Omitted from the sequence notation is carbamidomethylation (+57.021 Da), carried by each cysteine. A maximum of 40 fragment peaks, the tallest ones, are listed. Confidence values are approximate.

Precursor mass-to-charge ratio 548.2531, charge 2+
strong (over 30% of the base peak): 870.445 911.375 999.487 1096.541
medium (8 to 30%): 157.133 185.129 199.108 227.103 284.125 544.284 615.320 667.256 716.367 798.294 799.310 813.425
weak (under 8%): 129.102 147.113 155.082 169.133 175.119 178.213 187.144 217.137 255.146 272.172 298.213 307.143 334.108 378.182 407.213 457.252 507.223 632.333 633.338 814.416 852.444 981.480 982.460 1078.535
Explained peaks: 129.102 [y_1-H2O] | 147.113 [y_1] | 157.133 [a_2] | 185.129 [b_2] | 298.213 [b_3] | 307.143 [y_2] | 378.182 [y_3] | 507.223 [y_4] | 667.256 [y_5] | 798.294 [y_6] | 911.375 [y_7]
Call: ALLMCEACK
Confidence: high, 99%
Molecular formula: C44H78N12O14S3; Mass error: -0.6 ppm; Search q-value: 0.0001; Neutral mass: 1094.492 Da; Stretches of unproven order: A1-L2

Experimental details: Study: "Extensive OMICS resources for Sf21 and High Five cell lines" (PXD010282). Species listed for the study: Spodoptera frugiperda and Trichoplusia ni. Sample conditions: strain: High Five; material: cells; extract: tryptic peptides, high pH reversed-phase prefractionated; method: MaxQuant Andromeda peak list, HCD FTMS. The protein sample was treated with trypsin for digestion. Multiply charged fragments may be listed at their singly charged m/z, since the data were charge-deconvoluted.